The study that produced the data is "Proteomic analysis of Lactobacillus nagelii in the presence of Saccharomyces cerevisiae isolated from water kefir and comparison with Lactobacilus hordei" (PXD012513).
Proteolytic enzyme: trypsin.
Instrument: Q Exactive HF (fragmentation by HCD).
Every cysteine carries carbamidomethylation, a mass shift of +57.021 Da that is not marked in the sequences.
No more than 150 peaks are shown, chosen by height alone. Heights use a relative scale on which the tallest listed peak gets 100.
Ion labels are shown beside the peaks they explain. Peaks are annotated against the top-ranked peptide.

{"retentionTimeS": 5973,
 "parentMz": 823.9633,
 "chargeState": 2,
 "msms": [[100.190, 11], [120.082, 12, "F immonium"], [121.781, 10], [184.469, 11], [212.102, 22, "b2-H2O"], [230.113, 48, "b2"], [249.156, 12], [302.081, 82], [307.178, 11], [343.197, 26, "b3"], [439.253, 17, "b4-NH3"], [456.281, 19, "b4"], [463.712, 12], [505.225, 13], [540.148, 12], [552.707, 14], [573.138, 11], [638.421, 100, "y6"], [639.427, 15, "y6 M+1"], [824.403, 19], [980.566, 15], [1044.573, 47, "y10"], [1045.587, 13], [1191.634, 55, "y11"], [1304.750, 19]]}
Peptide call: QTLLFSATM(ox)PPAILK, 90%
Mods: oxidation on M9; Precursor error: +0.4 ppm; Intensity explained: 58%; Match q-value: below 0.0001; Order not shown by the fragments: Q1-T2, S6-M9, P10-K15